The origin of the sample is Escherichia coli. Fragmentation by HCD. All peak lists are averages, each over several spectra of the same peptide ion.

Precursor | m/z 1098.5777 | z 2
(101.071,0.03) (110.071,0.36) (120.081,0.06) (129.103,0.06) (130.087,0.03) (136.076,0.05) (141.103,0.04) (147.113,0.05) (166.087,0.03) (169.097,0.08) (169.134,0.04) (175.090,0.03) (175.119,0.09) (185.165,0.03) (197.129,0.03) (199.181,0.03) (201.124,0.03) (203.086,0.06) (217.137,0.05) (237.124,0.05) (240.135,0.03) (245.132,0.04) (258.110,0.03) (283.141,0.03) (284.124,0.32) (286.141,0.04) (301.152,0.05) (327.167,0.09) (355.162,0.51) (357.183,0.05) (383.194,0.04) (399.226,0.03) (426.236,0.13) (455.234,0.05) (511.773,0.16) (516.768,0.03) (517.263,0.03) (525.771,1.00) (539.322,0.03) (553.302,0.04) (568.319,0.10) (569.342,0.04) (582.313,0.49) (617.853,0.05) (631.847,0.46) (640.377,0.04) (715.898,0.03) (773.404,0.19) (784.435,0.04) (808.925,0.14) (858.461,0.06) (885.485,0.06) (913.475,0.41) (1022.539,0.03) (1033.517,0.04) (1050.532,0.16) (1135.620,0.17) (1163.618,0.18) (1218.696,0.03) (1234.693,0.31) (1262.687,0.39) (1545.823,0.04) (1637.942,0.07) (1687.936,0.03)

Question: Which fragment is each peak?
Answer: imm(H) (110.071) | imm(F) (120.081) | int. PA-CO (141.103) | y1 (166.087) | int. PA (169.097) | int. VP-CO (169.134) | int. MA-CO (175.090) | int. VP (197.129) | int. MA (203.086) | int. IM-CO (217.137) | y2 (237.124) | int. IM (245.132) | int. ADA (258.110) | int. PAD (284.124) | int. DAV (286.141) | int. PADA (355.162) | int. ADAV (357.183) | int. VPAD (383.194) | int. DAVI (399.226) | b10-H2O 2+ (516.768) | b10-NH3 2+ (517.263) | b10 2+ (525.771) | b5 (569.342) | b11 2+ (582.313) | b12 2+ (631.847) | b6 (640.377) | b14 2+ (715.898) | b15 2+ (773.404) | b8 (784.435) | b16 2+ (808.925) | b17 2+ (858.461) | a9 (885.485) | b9 (913.475) | a10 (1022.539) | b10 (1050.532) | a11 (1135.620) | b11 (1163.618) | a12 (1234.693) | b12 (1262.687)

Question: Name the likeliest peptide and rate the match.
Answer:
1. RAEIVAGSEHIVPADAVIMAF	very strong

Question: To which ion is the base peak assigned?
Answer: The peak at m/z 525.771 comes from b10 2+, that is, the first 10 residues (RAEIVAGSEH), charge 2+.

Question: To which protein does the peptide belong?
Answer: Glutamate synthase [NADPH] small chain (gltD, P09832), residues 379 to 399.

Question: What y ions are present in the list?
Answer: y1 and y2.

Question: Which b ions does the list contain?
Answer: b5, b6, b8, b9, b10, b11, b12, b14, b15, b16 and b17.